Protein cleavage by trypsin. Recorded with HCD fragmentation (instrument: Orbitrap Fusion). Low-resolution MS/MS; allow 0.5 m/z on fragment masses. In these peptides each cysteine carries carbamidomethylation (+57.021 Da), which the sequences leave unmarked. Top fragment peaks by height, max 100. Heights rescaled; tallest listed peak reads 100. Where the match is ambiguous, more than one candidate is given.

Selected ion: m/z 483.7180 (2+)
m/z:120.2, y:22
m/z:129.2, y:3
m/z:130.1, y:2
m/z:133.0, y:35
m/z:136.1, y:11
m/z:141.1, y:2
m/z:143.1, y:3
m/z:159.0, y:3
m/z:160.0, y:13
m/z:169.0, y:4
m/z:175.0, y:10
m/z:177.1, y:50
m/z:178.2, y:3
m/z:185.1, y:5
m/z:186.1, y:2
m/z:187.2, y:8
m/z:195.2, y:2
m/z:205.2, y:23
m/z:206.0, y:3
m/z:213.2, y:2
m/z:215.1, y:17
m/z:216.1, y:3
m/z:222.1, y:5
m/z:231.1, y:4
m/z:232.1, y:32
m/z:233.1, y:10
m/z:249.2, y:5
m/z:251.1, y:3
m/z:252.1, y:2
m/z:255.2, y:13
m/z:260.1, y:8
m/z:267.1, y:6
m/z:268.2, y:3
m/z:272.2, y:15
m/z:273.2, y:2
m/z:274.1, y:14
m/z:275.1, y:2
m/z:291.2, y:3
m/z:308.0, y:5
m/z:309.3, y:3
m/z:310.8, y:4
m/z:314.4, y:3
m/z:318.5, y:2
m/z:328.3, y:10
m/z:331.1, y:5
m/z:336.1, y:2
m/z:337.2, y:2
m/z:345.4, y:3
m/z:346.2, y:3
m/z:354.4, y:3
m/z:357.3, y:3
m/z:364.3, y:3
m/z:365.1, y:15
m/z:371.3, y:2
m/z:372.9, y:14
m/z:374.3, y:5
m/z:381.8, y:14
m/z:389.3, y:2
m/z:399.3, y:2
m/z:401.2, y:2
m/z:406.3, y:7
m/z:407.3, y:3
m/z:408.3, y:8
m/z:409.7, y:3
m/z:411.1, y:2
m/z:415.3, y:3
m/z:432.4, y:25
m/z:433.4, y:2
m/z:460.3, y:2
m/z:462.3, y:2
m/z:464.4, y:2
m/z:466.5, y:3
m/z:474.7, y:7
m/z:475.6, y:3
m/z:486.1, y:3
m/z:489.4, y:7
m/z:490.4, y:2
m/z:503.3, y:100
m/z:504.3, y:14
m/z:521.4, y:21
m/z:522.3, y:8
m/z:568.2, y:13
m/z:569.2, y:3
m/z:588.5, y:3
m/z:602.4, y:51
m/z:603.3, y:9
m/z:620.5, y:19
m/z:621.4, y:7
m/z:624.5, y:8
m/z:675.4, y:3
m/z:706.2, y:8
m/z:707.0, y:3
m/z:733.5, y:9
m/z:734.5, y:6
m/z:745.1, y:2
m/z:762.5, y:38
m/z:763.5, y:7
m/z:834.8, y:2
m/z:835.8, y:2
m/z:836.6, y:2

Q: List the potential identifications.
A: GFCVACPR, 99%

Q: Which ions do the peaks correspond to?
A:
y2 272.2
y3 432.4
y4 503.3
y5 602.4
y6 762.5
y6²⁺ 381.8
b2 205.2
b3 365.1
y2-NH3 255.2
y3-NH3 415.3
b2-H2O 187.2
a2 177.1
imm F 120.2
y3+i 433.4
y4+i 504.3
y5+i 603.3
y6+i 763.5